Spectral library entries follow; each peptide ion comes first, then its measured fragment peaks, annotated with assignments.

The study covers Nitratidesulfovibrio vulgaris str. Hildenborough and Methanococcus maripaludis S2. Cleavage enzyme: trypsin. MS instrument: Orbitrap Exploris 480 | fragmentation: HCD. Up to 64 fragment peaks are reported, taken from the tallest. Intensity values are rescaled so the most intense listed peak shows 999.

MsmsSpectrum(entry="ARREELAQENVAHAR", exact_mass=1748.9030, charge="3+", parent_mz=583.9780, peakList=[(110.072, 114, "immonium H"), (129.103, 495), (130.088, 94), (147.113, 189), (169.134, 195), (175.120, 257, "y1"), (197.129, 132), (230.151, 83), (257.149, 84, "b4 2+"), (311.172, 129), (321.672, 181, "b5 2+"), (383.215, 79, "y3"), (440.279, 93), (448.239, 86), (454.254, 215, "y4"), (477.761, 102, "b8 2+"), (485.280, 133), (485.780, 326), (502.259, 103), (510.788, 67), (519.273, 104), (519.789, 68), (528.282, 76, "int. REEL"), (535.317, 143), (540.304, 88), (542.286, 145, "b9 2+"), (548.332, 78), (553.323, 92, "y5"), (555.384, 221), (563.969, 153), (564.296, 92), (572.299, 96), (572.626, 140), (574.837, 275), (577.977, 175, "precursor-H2O 3+"), (578.303, 999, "precursor-NH3 3+"), (599.308, 109, "b10 2+"), (618.342, 101), (625.308, 71, "b5-NH3"), (634.842, 71), (647.406, 83), (648.417, 84), (648.838, 84, "b11 2+"), (667.366, 171, "y6"), (684.354, 179, "b12 2+"), (718.448, 158), (719.449, 158), (738.387, 76, "b6-NH3"), (752.891, 160, "b13 2+"), (774.404, 81), (788.409, 146, "b14 2+"), (796.403, 163, "y7"), (797.417, 135), (809.428, 107, "b7-NH3"), (855.501, 102), (856.511, 128), (874.464, 82), (879.548, 105), (891.489, 117), (892.471, 98), (924.469, 75, "y8"), (969.551, 118), (970.557, 225), (1020.562, 100)])
Match confidence: near certain, 99%

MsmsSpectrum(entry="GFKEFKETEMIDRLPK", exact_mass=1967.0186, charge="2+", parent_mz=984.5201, peakList=[(109.384, 118), (109.395, 481), (109.440, 90), (109.451, 264), (129.102, 999, "y1-H2O"), (143.118, 207), (240.135, 95), (244.166, 360, "y2"), (333.192, 183, "b3"), (357.252, 85, "y3"), (405.211, 89, "int. FKE"), (444.225, 290, "b4-H2O"), (462.235, 626, "b4"), (508.772, 104), (513.352, 584, "y4"), (581.312, 118, "a5"), (609.304, 502, "b5"), (618.293, 653), (628.380, 216, "y5"), (737.396, 232, "b6"), (741.474, 177), (753.901, 142, "y12 2+"), (806.398, 269, "b13 2+"), (809.422, 105, "y13-H2O 2+"), (818.424, 280, "y13 2+"), (838.428, 134), (848.436, 197, "b7-H2O"), (848.944, 302), (862.940, 696, "b14 2+"), (866.442, 214, "b7"), (872.505, 318, "y7"), (873.497, 127), (882.475, 406, "y14 2+"), (911.465, 204, "b15 2+"), (920.472, 548), (927.444, 111), (956.511, 104), (956.807, 168), (962.490, 110), (962.812, 494), (963.168, 214), (963.476, 122), (966.514, 194), (967.003, 135), (967.492, 289, "b8"), (975.515, 939, "precursor-H2O 2+"), (978.147, 279), (978.469, 241), (978.800, 98), (1001.547, 226, "y8"), (1096.534, 187, "b9"), (1102.597, 616, "y9"), (1103.585, 217), (1213.625, 152, "y10-H2O"), (1227.549, 94), (1231.637, 882, "y10"), (1340.667, 102, "b11"), (1359.733, 580, "y11"), (1390.160, 83), (1390.656, 212), (1455.691, 259, "b12"), (1506.800, 480, "y12"), (1635.849, 228, "y13"), (1724.885, 116, "b14")])
Match confidence: near certain, 99%